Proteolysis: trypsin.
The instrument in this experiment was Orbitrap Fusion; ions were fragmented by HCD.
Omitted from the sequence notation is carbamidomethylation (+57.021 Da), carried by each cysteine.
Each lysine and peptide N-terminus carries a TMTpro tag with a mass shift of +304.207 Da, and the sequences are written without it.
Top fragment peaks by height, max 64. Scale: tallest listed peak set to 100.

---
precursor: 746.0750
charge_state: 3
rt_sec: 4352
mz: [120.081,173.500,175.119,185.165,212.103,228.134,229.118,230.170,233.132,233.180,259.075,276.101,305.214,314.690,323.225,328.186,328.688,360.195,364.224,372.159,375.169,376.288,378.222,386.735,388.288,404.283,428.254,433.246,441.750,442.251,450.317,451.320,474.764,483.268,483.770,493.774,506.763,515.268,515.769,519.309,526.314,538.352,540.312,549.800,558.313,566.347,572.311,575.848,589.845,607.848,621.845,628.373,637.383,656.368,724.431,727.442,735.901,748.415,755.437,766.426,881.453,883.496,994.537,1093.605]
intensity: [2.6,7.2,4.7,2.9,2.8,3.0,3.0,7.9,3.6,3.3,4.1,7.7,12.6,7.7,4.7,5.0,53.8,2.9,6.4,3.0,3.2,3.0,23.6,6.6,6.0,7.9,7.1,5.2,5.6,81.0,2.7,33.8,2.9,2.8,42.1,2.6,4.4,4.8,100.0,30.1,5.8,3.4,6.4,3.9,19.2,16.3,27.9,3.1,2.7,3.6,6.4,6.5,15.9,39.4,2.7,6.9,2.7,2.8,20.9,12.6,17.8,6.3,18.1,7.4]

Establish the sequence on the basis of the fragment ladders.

Taking the precursor at m/z 746.0750 with its charge of 3+, we get a neutral mass of 2235.203 Da.

Series: y; read from: C-terminus; start: water plus a proton (19.018):
y1 451.320: +432.302 = K(+304.21)
y2 566.347: +115.027 = D
y3 637.383: +71.036 = A
y4 766.426: +129.043 = E
y5 881.453: +115.027 = D
y6 994.537: +113.084 = L/I
y7 1093.605: +99.068 = V
MH+ minus the last y ion: 1142.61 = residues not identified by this step

In the b series, reading runs from the N-terminus and begins at a proton (1.007):
b1 404.283: +403.276 = V with the terminal +304.21
b2 519.309: +115.026 = D
b3 656.368: +137.059 = H
b4 755.437: +99.069 = V
b5 883.496: +128.059 = Q

The complement of y 1093.605 lies 260.12 from b 883.496: a gap that fits L/I + M(+15.99), or P + Y (order open)

From these steps alone: VDHVQ[gap 260.12]VLDEADK. Any L could be I.

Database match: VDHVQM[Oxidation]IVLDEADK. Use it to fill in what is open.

Gap 260.12 -> M[Oxidation]I (260.119)
Total: 2235.207 Da calculated, 2235.203 Da from the precursor.

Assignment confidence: 99%
Peak labels: 451.320 y1 +K, 566.347 y2 +D, 637.383 y3 +A, 766.426 y4 +E, 881.453 y5 +D, 994.537 y6 +L, 1093.605 y7 +V, 404.283 b1 +V, 519.309 b2 +D, 656.368 b3 +H, 328.688 b3^2+, 755.437 b4 +V, 378.222 b4^2+, 883.496 b5 +Q, 442.251 b5^2+, 515.769 b6^2+ +M[Oxidation], 572.311 b7^2+ +I, 621.845 b8^2+ +V, 735.901 b10^2+ +LD, 748.415 y4-18, 433.246 b5-18^2+, 506.763 b6-18^2+, 376.288 a1, 628.373 a3, 727.442 a4, 228.134 internal-VQ, 229.118 internal-LD, 276.101 internal-QM[Oxidation], 328.186 internal-VLD, 360.195 internal-M[Oxidation]IV, 375.169 internal-VQM[Oxidation], 305.214 cleaved tag